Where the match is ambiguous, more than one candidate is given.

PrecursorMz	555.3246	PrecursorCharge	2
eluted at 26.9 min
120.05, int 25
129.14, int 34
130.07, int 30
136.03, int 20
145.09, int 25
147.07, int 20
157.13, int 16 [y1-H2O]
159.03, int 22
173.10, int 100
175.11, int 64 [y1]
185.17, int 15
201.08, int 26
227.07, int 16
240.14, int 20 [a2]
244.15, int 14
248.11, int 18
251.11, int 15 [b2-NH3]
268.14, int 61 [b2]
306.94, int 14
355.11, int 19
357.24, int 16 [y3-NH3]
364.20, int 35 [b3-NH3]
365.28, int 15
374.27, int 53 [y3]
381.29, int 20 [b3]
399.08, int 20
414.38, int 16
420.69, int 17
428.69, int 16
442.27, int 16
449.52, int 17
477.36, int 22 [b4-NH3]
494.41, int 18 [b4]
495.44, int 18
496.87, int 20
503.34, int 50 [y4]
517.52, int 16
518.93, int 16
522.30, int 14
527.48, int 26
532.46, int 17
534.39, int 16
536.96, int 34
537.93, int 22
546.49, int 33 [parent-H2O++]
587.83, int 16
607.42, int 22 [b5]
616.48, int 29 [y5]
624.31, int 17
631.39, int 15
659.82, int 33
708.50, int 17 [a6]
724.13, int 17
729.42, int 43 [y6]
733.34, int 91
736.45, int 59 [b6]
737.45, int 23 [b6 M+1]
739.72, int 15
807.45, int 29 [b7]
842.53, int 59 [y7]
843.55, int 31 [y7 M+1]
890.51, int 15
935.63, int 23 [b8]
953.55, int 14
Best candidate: [Gln->pyro-Glu]-QRILLEAQR - very strong, 99%
Mods: cyclisation to pyroglutamate on the N-terminus
Calculated monoisotopic mass: 1108.6353 Da
Backbone bonds with an ion: 7 of 8
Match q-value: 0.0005
Protein: H+-ATPase subunit H (Ccel_1879, B8I384)
Residues the ladder does not order: Q1-R2

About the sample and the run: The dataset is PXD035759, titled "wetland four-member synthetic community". Sample details: organism: Ruminiclostridium cellulolyticum + Desulfovibrio vulgaris + Methanospirillum hungatei + Methanosaeta concilii; strain: H10 + Hildenborough + JF-1 + GP6; material: cells (quad-culture cell pellet); medium: modified VM medium with 10 g/L cellulose. Digestion: trypsin. The peptide ions were fragmented by HCD; the mass spectrometer was LTQ Orbitrap Elite. Low-resolution MS/MS; allow 0.5 m/z on fragment masses.